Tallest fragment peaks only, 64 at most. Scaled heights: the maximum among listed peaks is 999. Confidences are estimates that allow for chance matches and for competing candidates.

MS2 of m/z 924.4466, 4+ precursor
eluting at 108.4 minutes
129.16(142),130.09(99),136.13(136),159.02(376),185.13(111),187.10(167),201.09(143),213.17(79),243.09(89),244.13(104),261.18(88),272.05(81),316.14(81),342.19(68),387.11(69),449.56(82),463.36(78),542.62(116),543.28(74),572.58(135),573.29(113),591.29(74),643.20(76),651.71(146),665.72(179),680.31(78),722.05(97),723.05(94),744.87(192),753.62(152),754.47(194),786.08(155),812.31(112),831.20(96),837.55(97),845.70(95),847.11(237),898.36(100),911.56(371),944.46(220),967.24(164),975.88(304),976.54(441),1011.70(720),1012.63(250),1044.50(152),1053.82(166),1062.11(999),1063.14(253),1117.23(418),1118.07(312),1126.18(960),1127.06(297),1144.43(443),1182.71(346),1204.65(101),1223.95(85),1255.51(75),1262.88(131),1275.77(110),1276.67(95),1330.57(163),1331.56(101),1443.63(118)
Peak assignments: -
Peptide: unknown

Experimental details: The peptides result from digestion with trypsin. Instrument: Orbitrap Fusion (fragmentation by HCD). Fragment tolerance: 0.5 m/z.